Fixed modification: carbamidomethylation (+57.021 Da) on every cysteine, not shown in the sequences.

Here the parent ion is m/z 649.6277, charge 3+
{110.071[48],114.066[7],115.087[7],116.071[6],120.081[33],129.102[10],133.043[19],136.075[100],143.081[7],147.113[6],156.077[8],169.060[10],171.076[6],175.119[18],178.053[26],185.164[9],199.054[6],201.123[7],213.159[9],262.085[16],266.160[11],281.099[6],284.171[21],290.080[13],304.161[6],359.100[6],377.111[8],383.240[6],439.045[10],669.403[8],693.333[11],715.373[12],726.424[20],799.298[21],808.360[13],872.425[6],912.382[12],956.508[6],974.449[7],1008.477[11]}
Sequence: AD(-h2o)YESHNLYTCEVVHK (0.40)
Fragment annotation: Imm-H (110.071) | y1-H2O (129.102) | Imm-C(cam) (133.043) | Imm-Y (136.075) | y1 (147.113) | b2 (169.060) | int(TC) (262.085) | y2-H2O (266.160) | y2 (284.171) | int(CE) (290.080) | y3 (383.240) | b7 (799.298) | y7 (872.425) | b8 (912.382)

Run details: Sample species: Rattus norvegicus. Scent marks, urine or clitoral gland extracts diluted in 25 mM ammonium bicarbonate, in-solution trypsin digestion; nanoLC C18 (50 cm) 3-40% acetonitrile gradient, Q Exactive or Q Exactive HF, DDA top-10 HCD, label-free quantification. Conditions of this sample: method: nanoLC-MS/MS, data-dependent acquisition, label-free. Enzyme used for proteolysis: trypsin.